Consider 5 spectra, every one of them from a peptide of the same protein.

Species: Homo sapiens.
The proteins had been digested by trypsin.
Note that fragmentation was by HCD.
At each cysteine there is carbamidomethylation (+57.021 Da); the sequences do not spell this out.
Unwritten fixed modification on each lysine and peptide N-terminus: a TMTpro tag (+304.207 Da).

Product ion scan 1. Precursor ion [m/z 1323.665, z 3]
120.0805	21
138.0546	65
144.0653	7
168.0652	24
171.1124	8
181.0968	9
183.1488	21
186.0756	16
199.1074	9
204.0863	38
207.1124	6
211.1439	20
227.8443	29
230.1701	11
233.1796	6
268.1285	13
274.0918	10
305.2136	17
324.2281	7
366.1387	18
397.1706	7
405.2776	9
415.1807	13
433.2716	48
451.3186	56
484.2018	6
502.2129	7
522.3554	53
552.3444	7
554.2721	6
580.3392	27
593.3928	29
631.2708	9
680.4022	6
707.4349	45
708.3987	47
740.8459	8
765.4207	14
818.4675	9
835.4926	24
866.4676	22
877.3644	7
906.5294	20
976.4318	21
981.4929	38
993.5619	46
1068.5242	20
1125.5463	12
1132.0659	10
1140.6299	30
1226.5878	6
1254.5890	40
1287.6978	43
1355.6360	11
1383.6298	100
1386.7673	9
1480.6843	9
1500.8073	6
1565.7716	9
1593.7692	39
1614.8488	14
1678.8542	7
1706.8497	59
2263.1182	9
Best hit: QFQGTDSGEEPLLPTSESFGGNVFFSAQNAAK, confident
Annotation:
120.0805	21	imm. F
138.0546	65	?
144.0653	7	?
168.0652	24	?
171.1124	8	internal PT-CO
181.0968	9	internal PT-H2O
183.1488	21	internal PL-CO
186.0756	16	?
199.1074	9	internal PT
204.0863	38	?
207.1124	6	?
211.1439	20	internal PL
227.8443	29	?
230.1701	11	?
233.1796	6	?
268.1285	13	?
274.0918	10	?
305.2136	17	whole tag
324.2281	7	internal PLL
366.1387	18	?
397.1706	7	?
405.2776	9	a1
415.1807	13	internal PTSE
433.2716	48	b1
451.3186	56	y1
484.2018	6	?
502.2129	7	internal PTSES
522.3554	53	y2
552.3444	7	a2
554.2721	6	?
580.3392	27	b2
593.3928	29	y3
631.2708	9	?
680.4022	6	a3
707.4349	45	y4
708.3987	47	b3
740.8459	8	?
765.4207	14	b4
818.4675	9	y5-NH3
835.4926	24	y5
866.4676	22	b5
877.3644	7	?
906.5294	20	y6
976.4318	21	?
981.4929	38	b6
993.5619	46	y7
1068.5242	20	b7
1125.5463	12	b8
1132.0659	10	y19^2
1140.6299	30	y8
1226.5878	6	a9
1254.5890	40	b9
1287.6978	43	y9
1355.6360	11	a10
1383.6298	100	b10
1386.7673	9	y10
1480.6843	9	b11
1500.8073	6	y11
1565.7716	9	a12
1593.7692	39	b12
1614.8488	14	y13
1678.8542	7	a13
1706.8497	59	b13
2263.1182	9	y19

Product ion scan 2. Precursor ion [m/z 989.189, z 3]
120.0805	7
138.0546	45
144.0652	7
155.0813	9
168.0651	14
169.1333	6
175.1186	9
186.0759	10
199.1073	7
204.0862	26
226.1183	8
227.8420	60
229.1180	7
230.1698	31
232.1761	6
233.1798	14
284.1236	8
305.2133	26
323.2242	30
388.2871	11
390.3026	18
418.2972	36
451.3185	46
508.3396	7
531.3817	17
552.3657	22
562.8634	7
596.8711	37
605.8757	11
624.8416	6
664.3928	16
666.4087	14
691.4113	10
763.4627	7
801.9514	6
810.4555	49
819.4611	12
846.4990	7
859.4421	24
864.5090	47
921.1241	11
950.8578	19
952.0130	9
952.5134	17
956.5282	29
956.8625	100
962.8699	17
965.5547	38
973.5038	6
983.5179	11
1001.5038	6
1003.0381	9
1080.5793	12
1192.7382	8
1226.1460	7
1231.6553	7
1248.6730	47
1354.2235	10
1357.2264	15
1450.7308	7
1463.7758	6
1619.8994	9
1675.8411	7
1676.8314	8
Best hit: ILCKS(+79.97)PQSDPADTPTNTK, confident
Annotation:
120.0805	7	?
138.0546	45	?
144.0652	7	?
155.0813	9	?
168.0651	14	?
169.1333	6	?
175.1186	9	?
186.0759	10	?
199.1073	7	internal TP
204.0862	26	?
226.1183	8	internal PQ
227.8420	60	?
229.1180	7	?
230.1698	31	?
232.1761	6	?
233.1798	14	?
284.1236	8	internal DPA
305.2133	26	whole tag
323.2242	30	?
388.2871	11	?
390.3026	18	a1
418.2972	36	b1
451.3185	46	y1
508.3396	7	?
531.3817	17	b2
552.3657	22	y2
562.8634	7	?
596.8711	37	b5-H3PO4^2
605.8757	11	?
624.8416	6	y9^2
664.3928	16	?
666.4087	14	y3
691.4113	10	b3
763.4627	7	?
801.9514	6	?
810.4555	49	b9-H3PO4^2
819.4611	12	?
846.4990	7	y5-H2O
859.4421	24	b9^2
864.5090	47	y5
921.1241	11	?
950.8578	19	?
952.0130	9	b12-H3PO4^2
952.5134	17	b12-H3PO4^2 13C
956.5282	29	p-H3PO4^3
956.8625	100	?
962.8699	17	?
965.5547	38	y6
973.5038	6	?
983.5179	11	p-NH3^3
1001.5038	6	?
1003.0381	9	?
1080.5793	12	y7
1192.7382	8	b5-H3PO4
1226.1460	7	?
1231.6553	7	y9-NH3
1248.6730	47	y9
1354.2235	10	?
1357.2264	15	?
1450.7308	7	y11
1463.7758	6	?
1619.8994	9	b9-H3PO4
1675.8411	7	y13
1676.8314	8	y13 13C

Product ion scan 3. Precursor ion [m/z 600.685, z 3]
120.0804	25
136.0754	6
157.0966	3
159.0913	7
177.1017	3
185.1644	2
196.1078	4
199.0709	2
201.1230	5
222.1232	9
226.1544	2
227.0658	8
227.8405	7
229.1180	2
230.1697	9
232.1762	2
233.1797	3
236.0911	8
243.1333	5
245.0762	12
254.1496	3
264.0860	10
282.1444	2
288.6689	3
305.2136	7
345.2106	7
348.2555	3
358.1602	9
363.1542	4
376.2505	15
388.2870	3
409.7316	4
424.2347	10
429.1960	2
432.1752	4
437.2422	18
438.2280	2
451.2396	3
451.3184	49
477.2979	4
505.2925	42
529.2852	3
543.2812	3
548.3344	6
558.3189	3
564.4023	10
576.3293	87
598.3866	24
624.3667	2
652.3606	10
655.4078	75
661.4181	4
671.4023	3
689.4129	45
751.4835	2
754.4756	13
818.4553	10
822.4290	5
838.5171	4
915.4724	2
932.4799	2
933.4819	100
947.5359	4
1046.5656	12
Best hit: AEALEDLVGFK, confident
Annotation:
120.0804	25	imm. F
136.0754	6	?
157.0966	3	internal VG
159.0913	7	?
177.1017	3	?
185.1644	2	?
196.1078	4	?
199.0709	2	?
201.1230	5	internal DL-CO
222.1232	9	?
226.1544	2	?
227.0658	8	internal ED-H2O
227.8405	7	?
229.1180	2	internal DL
230.1697	9	?
232.1762	2	?
233.1797	3	?
236.0911	8	?
243.1333	5	internal LE
245.0762	12	internal ED
254.1496	3	?
264.0860	10	?
282.1444	2	?
288.6689	3	?
305.2136	7	whole tag
345.2106	7	?
348.2555	3	a1
358.1602	9	internal LED
363.1542	4	?
376.2505	15	b1
388.2870	3	?
409.7316	4	?
424.2347	10	?
429.1960	2	internal ALED
432.1752	4	?
437.2422	18	?
438.2280	2	?
451.2396	3	?
451.3184	49	y1
477.2979	4	a2
505.2925	42	b2
529.2852	3	?
543.2812	3	?
548.3344	6	a3
558.3189	3	b3-H2O
564.4023	10	?
576.3293	87	b3
598.3866	24	y2
624.3667	2	?
652.3606	10	?
655.4078	75	y3
661.4181	4	a4
671.4023	3	b4-H2O
689.4129	45	b4
751.4835	2	?
754.4756	13	y4
818.4553	10	b5
822.4290	5	?
838.5171	4	?
915.4724	2	b6-H2O
932.4799	2	?
933.4819	100	b6
947.5359	4	?
1046.5656	12	b7

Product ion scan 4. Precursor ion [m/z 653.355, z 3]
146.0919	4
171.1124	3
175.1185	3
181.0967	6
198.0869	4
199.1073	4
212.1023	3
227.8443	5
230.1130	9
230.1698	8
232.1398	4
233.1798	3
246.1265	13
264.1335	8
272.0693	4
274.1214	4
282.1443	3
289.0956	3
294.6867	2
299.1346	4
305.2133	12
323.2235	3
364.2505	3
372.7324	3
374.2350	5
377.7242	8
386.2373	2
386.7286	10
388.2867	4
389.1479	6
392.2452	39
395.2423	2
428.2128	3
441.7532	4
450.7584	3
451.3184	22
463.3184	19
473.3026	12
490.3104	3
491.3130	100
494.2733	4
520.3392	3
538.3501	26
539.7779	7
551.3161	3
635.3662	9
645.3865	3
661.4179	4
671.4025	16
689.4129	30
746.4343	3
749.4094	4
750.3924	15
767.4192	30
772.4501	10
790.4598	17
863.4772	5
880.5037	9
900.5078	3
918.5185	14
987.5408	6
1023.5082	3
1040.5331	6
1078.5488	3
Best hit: SVPTTQCLDNSK, confident
Annotation:
146.0919	4	?
171.1124	3	internal PT-CO
175.1185	3	?
181.0967	6	internal PT-H2O
198.0869	4	?
199.1073	4	internal PT
212.1023	3	internal TQ-H2O
227.8443	5	?
230.1130	9	internal TQ
230.1698	8	?
232.1398	4	?
233.1798	3	?
246.1265	13	internal CL-CO
264.1335	8	?
272.0693	4	?
274.1214	4	internal CL
282.1443	3	?
289.0956	3	internal QC
294.6867	2	?
299.1346	4	?
305.2133	12	whole tag
323.2235	3	?
364.2505	3	a1
372.7324	3	?
374.2350	5	?
377.7242	8	?
386.2373	2	?
386.7286	10	?
388.2867	4	?
389.1479	6	internal CLD
392.2452	39	b1
395.2423	2	?
428.2128	3	internal PTTQ
441.7532	4	?
450.7584	3	?
451.3184	22	y1
463.3184	19	a2
473.3026	12	b2-H2O
490.3104	3	?
491.3130	100	b2
494.2733	4	?
520.3392	3	y2-H2O
538.3501	26	y2
539.7779	7	?
551.3161	3	?
635.3662	9	y3-NH3
645.3865	3	?
661.4179	4	a4
671.4025	16	b4-H2O
689.4129	30	b4
746.4343	3	?
749.4094	4	y4-H2O
750.3924	15	y4-NH3
767.4192	30	y4
772.4501	10	b5-H2O
790.4598	17	b5
863.4772	5	y5-NH3
880.5037	9	y5
900.5078	3	b6-H2O
918.5185	14	b6
987.5408	6	?
1023.5082	3	y6-NH3
1040.5331	6	y6
1078.5488	3	b7

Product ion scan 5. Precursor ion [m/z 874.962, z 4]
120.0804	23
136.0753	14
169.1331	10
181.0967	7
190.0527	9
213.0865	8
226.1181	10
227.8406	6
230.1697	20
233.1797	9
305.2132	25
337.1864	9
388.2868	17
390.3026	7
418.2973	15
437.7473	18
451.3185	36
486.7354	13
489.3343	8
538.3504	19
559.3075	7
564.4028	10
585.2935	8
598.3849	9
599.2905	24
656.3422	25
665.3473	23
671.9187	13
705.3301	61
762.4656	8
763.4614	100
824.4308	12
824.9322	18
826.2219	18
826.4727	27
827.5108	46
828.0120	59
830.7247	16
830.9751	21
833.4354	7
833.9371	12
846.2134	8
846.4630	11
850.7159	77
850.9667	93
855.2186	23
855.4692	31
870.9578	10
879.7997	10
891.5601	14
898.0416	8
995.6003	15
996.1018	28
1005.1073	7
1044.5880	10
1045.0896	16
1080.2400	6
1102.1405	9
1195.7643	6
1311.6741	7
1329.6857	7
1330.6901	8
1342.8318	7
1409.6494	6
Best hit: IACRS(+79.97)PQPDPVGT(+79.97)PTIFKPQSK, fairly confident
Annotation:
120.0804	23	imm. F
136.0753	14	?
169.1331	10	?
181.0967	7	?
190.0527	9	?
213.0865	8	?
226.1181	10	?
227.8406	6	?
230.1697	20	?
233.1797	9	?
305.2132	25	whole tag
337.1864	9	?
388.2868	17	?
390.3026	7	a1
418.2973	15	b1
437.7473	18	b5-H3PO4^2
451.3185	36	y1
486.7354	13	b5^2
489.3343	8	b2
538.3504	19	y2
559.3075	7	?
564.4028	10	?
585.2935	8	?
598.3849	9	y5^2
599.2905	24	b7^2
656.3422	25	b9-H3PO4^2
665.3473	23	?
671.9187	13	y6^2
705.3301	61	b9^2
762.4656	8	?
763.4614	100	y4
824.4308	12	?
824.9322	18	?
826.2219	18	?
826.4727	27	?
827.5108	46	y9^2
828.0120	59	y9^2 13C
830.7247	16	?
830.9751	21	?
833.4354	7	?
833.9371	12	?
846.2134	8	?
846.4630	11	?
850.7159	77	?
850.9667	93	?
855.2186	23	?
855.4692	31	?
870.9578	10	?
879.7997	10	?
891.5601	14	internal PTIFK
898.0416	8	?
995.6003	15	y13-H3PO4^2
996.1018	28	y13-H3PO4^2 13C
1005.1073	7	?
1044.5880	10	y13^2
1045.0896	16	y13^2 13C
1080.2400	6	?
1102.1405	9	?
1195.7643	6	y5
1311.6741	7	b9-H3PO4
1329.6857	7	?
1330.6901	8	?
1342.8318	7	y6
1409.6494	6	b9

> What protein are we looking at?
Proliferation marker protein Ki-67 (MKI67, P46013).